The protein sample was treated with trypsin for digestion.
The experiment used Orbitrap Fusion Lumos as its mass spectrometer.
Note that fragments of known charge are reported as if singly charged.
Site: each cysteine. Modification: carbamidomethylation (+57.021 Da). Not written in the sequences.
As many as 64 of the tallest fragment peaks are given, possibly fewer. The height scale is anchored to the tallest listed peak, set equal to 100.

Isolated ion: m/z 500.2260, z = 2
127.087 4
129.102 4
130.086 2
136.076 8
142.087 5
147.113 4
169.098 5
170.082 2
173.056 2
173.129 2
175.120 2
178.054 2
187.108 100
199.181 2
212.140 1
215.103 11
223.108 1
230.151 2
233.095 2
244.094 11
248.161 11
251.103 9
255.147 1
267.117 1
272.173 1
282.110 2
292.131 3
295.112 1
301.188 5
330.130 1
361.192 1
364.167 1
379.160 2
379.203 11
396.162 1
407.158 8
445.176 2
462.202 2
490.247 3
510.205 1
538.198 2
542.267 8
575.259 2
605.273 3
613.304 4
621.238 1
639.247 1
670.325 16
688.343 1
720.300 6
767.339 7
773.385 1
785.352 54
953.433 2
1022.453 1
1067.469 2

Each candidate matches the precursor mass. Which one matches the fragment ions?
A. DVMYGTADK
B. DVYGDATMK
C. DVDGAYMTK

The answer is C. Looking at matched b and y ions, we get 3 for A, 4 for B and 9 for C.

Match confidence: 99%
Identified fragments:
147.113	y1
248.161	y2
379.203	y3
542.267	y4
613.304	y5
670.325	y6
785.352	y7
215.103	b2
330.130	b3
129.102	y1-H2O
130.086	y1-NH3
230.151	y2-H2O
361.192	y3-H2O
767.339	y7-H2O
187.108	a2
173.056	internal DG
233.095	internal MT
244.094	internal DGA
267.117	internal YM-CO
292.131	internal GAY
295.112	internal YM
396.162	internal YMT
407.158	internal DGAY
136.076	Y immonium